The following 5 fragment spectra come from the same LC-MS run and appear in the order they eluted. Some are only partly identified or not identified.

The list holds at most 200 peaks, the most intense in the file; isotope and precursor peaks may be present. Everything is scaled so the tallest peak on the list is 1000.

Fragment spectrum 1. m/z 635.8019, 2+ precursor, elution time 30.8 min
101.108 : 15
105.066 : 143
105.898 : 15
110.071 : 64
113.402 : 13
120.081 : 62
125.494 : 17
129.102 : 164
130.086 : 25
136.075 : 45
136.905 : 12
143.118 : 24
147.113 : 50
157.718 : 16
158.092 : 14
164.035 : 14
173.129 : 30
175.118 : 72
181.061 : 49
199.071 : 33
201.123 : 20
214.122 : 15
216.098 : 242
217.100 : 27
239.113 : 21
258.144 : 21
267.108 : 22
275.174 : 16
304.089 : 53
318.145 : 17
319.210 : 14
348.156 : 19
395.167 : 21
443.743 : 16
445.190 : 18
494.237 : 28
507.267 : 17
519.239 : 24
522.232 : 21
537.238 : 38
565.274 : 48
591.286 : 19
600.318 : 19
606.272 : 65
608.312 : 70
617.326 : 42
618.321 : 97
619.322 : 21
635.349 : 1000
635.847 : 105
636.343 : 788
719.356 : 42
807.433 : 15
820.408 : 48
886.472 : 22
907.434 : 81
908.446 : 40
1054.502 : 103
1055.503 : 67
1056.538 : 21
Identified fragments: [(147.113, "y1"), (275.174, "y2"), (519.239, "y4"), (606.272, "y5"), (719.356, "y6"), (820.408, "y7"), (907.434, "y8"), (1054.502, "y9"), (216.098, "b2"), (129.102, "y1-H2O"), (130.086, "y1-NH3"), (258.144, "y2-NH3"), (199.071, "b2-NH3"), (445.190, "int LSDE"), (101.108, "K immonium"), (120.081, "F immonium"), (217.100, "b2 isotope"), (1055.503, "y9 isotope")]
Matches: {"SQFSTLSDEQK selected as M+1": "99%"}
Elemental formula: C53H84N14O22
Bond coverage: 8 of 10

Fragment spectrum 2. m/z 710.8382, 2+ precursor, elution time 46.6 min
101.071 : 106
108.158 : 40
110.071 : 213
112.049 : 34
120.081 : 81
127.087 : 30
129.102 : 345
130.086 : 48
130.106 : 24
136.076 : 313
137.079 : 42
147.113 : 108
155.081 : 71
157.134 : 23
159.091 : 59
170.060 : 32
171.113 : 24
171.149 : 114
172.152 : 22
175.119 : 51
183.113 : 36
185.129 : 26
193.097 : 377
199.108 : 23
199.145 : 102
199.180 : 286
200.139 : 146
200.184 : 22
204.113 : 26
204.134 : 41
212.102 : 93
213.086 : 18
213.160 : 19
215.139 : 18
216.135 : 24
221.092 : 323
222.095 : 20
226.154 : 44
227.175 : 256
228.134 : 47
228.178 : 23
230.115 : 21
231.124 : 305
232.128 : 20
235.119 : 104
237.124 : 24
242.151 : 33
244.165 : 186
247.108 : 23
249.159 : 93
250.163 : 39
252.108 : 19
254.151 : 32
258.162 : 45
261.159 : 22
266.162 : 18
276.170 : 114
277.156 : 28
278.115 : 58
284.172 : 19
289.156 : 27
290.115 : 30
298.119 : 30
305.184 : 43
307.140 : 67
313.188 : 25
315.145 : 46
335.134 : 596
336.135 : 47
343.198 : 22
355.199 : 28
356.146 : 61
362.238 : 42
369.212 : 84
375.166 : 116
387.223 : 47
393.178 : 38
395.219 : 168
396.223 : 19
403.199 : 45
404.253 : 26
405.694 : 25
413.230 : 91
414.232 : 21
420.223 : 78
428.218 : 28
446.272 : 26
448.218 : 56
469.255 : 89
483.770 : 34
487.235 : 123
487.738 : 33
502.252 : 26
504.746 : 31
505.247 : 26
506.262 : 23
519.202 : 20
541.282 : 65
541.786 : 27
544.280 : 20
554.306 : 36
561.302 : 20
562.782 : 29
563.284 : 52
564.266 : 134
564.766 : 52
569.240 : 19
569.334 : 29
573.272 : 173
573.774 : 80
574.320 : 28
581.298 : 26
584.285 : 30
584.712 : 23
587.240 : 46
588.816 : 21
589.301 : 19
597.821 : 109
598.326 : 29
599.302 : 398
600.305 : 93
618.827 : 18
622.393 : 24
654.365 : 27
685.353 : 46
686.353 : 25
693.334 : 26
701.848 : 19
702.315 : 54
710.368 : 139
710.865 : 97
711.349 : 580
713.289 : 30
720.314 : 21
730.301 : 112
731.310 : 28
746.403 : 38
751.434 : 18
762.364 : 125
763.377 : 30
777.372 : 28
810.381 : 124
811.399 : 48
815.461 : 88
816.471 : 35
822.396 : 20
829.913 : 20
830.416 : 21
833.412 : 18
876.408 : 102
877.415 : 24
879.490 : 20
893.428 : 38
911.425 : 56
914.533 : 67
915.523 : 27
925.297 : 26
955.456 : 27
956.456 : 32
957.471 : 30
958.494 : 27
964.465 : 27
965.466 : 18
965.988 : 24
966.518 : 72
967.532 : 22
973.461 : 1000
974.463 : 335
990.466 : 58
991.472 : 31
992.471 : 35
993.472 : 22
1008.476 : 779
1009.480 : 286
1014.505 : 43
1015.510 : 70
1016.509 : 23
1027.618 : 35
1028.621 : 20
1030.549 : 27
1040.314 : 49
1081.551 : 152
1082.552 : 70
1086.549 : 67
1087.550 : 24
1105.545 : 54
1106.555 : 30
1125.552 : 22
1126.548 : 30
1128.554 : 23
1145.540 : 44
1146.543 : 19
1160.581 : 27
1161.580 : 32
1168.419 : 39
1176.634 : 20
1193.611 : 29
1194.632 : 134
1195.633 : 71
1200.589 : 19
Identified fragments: [(147.113, "y1"), (244.165, "y2"), (387.223, "y3"), (502.252, "y4"), (599.302, "y5"), (762.364, "y6"), (876.408, "y7"), (973.461, "y8"), (487.235, "y8^2+"), (1086.549, "y9"), (1200.589, "y10"), (221.092, "b2"), (335.134, "b3"), (448.218, "b4"), (129.102, "y1-H2O"), (130.086, "y1-NH3"), (226.154, "y2-H2O"), (369.212, "y3-H2O"), (955.456, "y8-H2O"), (193.097, "a2"), (307.140, "a3"), (420.223, "a4"), (356.146, "int PDE[Methyl]"), (375.166, "int PNY"), (587.240, "int PNYPD"), (730.301, "int PNYPDE[Methyl]"), (136.076, "Y immonium"), (130.106, "y1-H2O isotope"), (137.079, "Y immonium isotope"), (222.095, "b2 isotope"), (336.135, "b3 isotope"), (487.738, "y8^2+ isotope"), (600.305, "y5 isotope"), (731.310, "int PNYPDE[Methyl] isotope"), (877.415, "y7 isotope"), (956.456, "y8-H2O isotope"), (974.463, "y8 isotope"), (1087.550, "y9 isotope")]
Matches: {"GYNLPNYPDE[Methyl]PK": "65%", "GYNIPNYPDE[Methyl]PK": "25%"}
The I/L forms fit the peaks equally well.

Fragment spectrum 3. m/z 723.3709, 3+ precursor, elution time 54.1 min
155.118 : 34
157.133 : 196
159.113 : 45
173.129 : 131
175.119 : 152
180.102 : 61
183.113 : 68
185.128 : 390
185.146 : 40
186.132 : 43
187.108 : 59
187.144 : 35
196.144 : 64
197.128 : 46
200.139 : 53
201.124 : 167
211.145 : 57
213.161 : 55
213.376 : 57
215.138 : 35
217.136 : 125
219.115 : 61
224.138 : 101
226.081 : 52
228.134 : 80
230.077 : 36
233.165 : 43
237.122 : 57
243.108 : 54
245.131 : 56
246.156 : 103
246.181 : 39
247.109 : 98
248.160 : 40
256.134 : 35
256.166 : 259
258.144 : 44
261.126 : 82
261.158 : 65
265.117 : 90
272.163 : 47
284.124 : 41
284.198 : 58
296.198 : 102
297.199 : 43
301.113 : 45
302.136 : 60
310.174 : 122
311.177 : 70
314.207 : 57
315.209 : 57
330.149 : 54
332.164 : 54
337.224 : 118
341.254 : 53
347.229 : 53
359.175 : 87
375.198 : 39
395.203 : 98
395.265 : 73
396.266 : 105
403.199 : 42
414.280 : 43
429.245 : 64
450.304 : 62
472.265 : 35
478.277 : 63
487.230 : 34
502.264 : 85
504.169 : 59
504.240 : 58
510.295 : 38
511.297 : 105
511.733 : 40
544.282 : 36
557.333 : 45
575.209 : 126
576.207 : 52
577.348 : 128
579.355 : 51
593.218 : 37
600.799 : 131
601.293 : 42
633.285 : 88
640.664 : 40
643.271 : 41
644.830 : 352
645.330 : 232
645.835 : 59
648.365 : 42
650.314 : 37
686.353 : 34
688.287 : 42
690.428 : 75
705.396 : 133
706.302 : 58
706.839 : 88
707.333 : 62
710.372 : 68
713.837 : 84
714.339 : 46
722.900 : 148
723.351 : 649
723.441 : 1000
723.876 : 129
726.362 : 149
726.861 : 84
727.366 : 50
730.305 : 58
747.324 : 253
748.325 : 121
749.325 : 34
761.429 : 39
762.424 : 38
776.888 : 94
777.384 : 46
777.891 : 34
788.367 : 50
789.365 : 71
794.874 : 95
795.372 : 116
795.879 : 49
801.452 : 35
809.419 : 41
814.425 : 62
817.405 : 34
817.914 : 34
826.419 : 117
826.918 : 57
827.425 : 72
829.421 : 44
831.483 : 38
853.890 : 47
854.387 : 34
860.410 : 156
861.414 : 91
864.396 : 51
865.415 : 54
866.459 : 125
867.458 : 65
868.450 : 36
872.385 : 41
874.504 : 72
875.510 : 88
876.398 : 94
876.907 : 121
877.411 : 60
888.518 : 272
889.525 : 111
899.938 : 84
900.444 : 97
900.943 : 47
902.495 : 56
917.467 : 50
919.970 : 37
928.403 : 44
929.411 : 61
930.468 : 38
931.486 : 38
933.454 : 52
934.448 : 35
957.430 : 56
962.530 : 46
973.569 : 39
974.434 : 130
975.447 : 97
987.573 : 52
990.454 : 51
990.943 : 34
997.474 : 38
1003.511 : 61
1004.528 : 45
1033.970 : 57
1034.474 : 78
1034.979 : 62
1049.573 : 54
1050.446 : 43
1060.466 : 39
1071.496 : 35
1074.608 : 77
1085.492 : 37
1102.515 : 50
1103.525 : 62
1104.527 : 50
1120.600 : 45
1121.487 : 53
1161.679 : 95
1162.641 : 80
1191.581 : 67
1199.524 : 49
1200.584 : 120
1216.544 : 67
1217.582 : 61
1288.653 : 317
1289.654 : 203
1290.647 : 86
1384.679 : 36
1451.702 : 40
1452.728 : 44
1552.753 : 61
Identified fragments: [(347.229, "y3"), (710.372, "y6"), (866.459, "y8"), (502.264, "y9^2+"), (1288.653, "y12"), (644.830, "y12^2+"), (726.362, "y13^2+"), (1552.753, "y14"), (776.888, "y14^2+"), (826.419, "y15^2+"), (899.938, "y16^2+"), (185.128, "b2"), (256.166, "b3"), (157.133, "a2"), (332.164, "int ALM[Oxidation]"), (395.203, "int THGV"), (403.199, "int AALM[Oxidation]"), (186.132, "b2 isotope"), (645.330, "y12^2+ isotope"), (645.835, "y12^2+ 2nd isotope"), (726.861, "y13^2+ isotope"), (727.366, "y13^2+ 2nd isotope"), (777.384, "y14^2+ isotope"), (777.891, "y14^2+ 2nd isotope"), (826.918, "y15^2+ isotope"), (827.425, "y15^2+ 2nd isotope"), (867.458, "y8 isotope"), (900.444, "y16^2+ isotope"), (900.943, "y16^2+ 2nd isotope"), (1289.654, "y12 isotope"), (1290.647, "y12 2nd isotope")]
Matches: {"LAALM[Oxidation]VTYPSTHGVFESSIK selected as M+1": "99%"}
Elemental formula: C98H155N23O30S
Bond coverage: 11 of 19

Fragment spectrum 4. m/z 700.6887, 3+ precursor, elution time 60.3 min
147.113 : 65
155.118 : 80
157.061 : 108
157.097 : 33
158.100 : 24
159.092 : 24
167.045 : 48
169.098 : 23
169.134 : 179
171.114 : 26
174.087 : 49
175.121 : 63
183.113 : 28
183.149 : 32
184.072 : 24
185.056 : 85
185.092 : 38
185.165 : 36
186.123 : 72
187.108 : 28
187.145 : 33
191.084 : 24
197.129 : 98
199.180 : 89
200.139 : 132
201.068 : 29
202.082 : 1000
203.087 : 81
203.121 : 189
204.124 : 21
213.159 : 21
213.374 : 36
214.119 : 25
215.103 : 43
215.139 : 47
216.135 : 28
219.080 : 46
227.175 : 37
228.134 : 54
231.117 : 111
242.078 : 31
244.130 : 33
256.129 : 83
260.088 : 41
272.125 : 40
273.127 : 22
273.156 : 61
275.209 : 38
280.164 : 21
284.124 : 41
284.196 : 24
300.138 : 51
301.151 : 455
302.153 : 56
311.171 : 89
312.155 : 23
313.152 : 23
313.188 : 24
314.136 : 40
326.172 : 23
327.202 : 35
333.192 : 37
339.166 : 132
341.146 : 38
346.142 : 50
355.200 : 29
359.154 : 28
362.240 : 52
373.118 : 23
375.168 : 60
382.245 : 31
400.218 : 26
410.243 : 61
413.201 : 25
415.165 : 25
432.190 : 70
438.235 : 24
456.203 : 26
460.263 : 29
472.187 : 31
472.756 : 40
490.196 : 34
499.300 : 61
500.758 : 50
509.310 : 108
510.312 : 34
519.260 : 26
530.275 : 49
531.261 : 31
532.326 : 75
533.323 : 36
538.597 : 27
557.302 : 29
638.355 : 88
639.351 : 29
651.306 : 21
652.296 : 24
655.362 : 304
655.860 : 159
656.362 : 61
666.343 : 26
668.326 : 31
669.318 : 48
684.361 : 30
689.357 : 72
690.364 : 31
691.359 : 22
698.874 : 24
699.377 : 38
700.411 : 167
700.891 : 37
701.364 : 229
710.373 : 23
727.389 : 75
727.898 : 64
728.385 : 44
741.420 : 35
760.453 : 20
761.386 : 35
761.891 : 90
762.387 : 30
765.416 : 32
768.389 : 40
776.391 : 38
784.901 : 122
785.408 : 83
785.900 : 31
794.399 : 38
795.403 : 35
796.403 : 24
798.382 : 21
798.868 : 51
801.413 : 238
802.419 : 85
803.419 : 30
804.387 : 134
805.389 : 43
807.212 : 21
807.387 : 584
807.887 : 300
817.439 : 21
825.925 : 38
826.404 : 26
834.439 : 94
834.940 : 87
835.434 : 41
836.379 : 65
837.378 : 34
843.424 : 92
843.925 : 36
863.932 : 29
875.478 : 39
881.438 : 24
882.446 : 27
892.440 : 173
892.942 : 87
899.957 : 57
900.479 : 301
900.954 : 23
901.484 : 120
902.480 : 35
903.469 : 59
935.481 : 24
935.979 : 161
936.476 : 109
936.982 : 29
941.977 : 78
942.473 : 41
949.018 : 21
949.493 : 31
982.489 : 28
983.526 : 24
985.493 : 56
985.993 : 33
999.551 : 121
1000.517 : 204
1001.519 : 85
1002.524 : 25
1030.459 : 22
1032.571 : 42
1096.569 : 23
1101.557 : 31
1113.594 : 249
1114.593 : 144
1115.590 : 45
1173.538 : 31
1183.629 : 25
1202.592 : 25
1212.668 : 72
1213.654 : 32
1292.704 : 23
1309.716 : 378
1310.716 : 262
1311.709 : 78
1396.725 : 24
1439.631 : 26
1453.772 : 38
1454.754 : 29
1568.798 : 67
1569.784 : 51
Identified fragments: [(147.113, "y1"), (275.209, "y2"), (362.240, "y3"), (509.310, "y4"), (638.355, "y5"), (801.413, "y6"), (900.479, "y7"), (999.551, "y8"), (1113.594, "y9"), (557.302, "y9^2+"), (1212.668, "y10"), (1309.716, "y11"), (655.362, "y11^2+"), (698.874, "y12^2+"), (1453.772, "y13"), (727.389, "y13^2+"), (1568.798, "y14"), (784.901, "y14^2+"), (834.439, "y15^2+"), (899.957, "y16^2+"), (949.493, "y17^2+"), (202.082, "b2"), (301.151, "b3"), (432.190, "b4"), (531.261, "b5"), (1096.569, "y9-NH3"), (776.391, "y14-NH3^2+"), (825.925, "y15-NH3^2+"), (184.072, "b2-H2O"), (185.056, "b2-NH3"), (284.124, "b3-NH3"), (415.165, "b4-NH3"), (174.087, "a2"), (273.156, "a3"), (157.097, "int SP-CO"), (169.134, "int PV-CO"), (185.092, "int SP"), (186.123, "int NV-CO"), (187.108, "int VD-CO"), (197.129, "int PV"), (203.121, "int VM-CO"), (214.119, "int NV"), (215.103, "int VD"), (216.135, "int SK"), (231.117, "int VM"), (242.078, "int DGS-H2O"), (260.088, "int DGS"), (272.125, "int VDG"), (311.171, "int PVN"), (313.188, "int VNV"), (346.142, "int MVD"), (359.154, "int VDGS"), (410.243, "int PVNV"), (203.087, "b2 isotope"), (204.124, "int VM-CO isotope"), (302.153, "b3 isotope"), (510.312, "y4 isotope"), (655.860, "y11^2+ isotope"), (656.362, "y11^2+ 2nd isotope"), (699.377, "y12^2+ isotope"), (727.898, "y13^2+ isotope"), (785.408, "y14^2+ isotope"), (802.419, "y6 isotope"), (803.419, "y6 2nd isotope"), (834.940, "y15^2+ isotope"), (901.484, "y7 isotope"), (902.480, "y7 2nd isotope"), (1114.593, "y9 isotope"), (1115.590, "y9 2nd isotope"), (1310.716, "y11 isotope"), (1311.709, "y11 2nd isotope")]
Matches: {"SNVMVDGSPVNVVYEFSKK selected as M+1": "99%"}
Elemental formula: C93H147N23O30S
Bond coverage: 17 of 18

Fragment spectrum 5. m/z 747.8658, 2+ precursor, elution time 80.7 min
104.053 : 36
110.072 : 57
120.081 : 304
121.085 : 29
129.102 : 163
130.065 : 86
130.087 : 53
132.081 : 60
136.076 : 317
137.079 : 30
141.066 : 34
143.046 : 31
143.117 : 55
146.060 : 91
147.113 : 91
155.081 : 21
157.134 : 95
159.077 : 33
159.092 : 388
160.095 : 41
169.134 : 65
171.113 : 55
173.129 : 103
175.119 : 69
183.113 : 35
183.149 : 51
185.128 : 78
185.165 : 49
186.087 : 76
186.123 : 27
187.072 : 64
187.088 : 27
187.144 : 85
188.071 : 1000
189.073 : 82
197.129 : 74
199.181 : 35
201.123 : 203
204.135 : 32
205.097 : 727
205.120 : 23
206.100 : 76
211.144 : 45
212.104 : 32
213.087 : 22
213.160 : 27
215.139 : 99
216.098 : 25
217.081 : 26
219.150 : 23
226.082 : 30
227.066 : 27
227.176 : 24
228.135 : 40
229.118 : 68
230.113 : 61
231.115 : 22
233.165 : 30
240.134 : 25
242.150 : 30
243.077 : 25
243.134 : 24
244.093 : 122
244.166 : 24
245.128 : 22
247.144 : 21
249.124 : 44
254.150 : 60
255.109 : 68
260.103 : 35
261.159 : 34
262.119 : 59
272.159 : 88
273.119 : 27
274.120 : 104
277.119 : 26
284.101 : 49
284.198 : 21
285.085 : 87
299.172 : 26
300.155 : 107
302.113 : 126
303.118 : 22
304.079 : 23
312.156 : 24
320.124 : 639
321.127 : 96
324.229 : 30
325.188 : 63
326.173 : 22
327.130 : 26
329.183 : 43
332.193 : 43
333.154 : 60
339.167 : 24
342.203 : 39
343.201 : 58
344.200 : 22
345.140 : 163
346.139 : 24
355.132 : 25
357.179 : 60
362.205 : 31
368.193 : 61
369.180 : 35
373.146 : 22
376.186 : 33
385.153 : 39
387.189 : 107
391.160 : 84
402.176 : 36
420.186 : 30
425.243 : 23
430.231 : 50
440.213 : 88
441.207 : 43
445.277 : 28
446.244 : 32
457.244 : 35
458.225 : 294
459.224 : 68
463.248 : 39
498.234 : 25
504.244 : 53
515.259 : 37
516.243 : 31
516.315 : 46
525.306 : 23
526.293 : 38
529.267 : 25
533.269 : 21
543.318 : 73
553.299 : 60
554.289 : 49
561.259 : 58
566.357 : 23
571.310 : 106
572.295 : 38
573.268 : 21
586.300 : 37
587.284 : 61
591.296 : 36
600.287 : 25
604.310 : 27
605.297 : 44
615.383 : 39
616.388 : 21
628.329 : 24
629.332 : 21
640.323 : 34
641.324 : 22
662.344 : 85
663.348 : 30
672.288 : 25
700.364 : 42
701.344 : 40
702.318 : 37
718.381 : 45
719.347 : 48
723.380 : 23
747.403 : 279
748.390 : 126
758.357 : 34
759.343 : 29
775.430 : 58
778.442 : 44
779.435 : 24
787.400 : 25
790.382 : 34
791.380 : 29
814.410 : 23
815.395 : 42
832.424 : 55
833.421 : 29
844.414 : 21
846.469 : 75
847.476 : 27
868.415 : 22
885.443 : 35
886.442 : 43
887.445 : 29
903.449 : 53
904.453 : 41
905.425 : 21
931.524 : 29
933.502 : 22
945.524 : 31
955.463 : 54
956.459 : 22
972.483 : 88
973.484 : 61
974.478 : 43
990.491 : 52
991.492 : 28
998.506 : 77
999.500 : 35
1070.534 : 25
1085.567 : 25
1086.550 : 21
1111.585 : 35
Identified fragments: [(205.097, "y1"), (320.124, "y2"), (391.160, "y3"), (504.244, "y4"), (215.139, "b2"), (343.201, "b3"), (458.225, "b4"), (571.310, "b5"), (718.381, "b6"), (832.424, "b7"), (903.449, "b8"), (990.491, "b9"), (187.088, "y1-H2O"), (302.113, "y2-H2O"), (373.146, "y3-H2O"), (573.268, "y5-H2O"), (758.357, "y7-H2O"), (905.425, "y8-H2O"), (197.129, "b2-H2O"), (325.188, "b3-H2O"), (326.173, "b3-NH3"), (440.213, "b4-H2O"), (553.299, "b5-H2O"), (554.289, "b5-NH3"), (700.364, "b6-H2O"), (701.344, "b6-NH3"), (814.410, "b7-H2O"), (815.395, "b7-NH3"), (885.443, "b8-H2O"), (886.442, "b8-NH3"), (972.483, "b9-H2O"), (1085.567, "b10-H2O"), (1086.550, "b10-NH3"), (187.144, "a2"), (430.231, "a4"), (543.318, "a5"), (254.150, "int ASL-H2O"), (255.109, "int NAS-H2O"), (272.159, "int ASL"), (273.119, "int NAS"), (300.155, "int LAD"), (327.130, "int TQD-H2O"), (333.154, "int FNA"), (345.140, "int TQD"), (357.179, "int QDI"), (376.186, "int DIF"), (387.189, "int SLAD"), (420.186, "int FNAS"), (446.244, "int IFNA"), (120.081, "F immonium"), (159.092, "W immonium"), (121.085, "F immonium isotope"), (160.095, "W immonium isotope"), (206.100, "y1 isotope"), (303.118, "y2-H2O isotope"), (321.127, "y2 isotope"), (459.224, "b4 isotope"), (833.421, "b7 isotope"), (887.445, "b8-NH3 isotope"), (904.453, "b8 isotope"), (973.484, "b9-H2O isotope"), (991.492, "b9 isotope")]
Matches: {"ITQDIFNASLADW selected as M+1": "50%", "LTQDIFNASLADW selected as M+1": "50%"}
The I/L forms fit the peaks equally well.

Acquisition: Sample species: Maribacter sp. MAR_2009_72. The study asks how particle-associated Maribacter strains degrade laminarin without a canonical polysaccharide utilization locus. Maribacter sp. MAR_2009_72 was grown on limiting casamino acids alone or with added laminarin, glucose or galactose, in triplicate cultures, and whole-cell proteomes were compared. Recorded for this sample: strain: MAR_2009_72 (DSM 29384); material: cells; medium: HaHa_100V with 0.3 g/L casamino acids; treatment: galactose; dose: 2 g/L; time: harvest at OD600 0.25. The digest was prepared with trypsin. Spectra were recorded on Q Exactive HF using HCD fragmentation.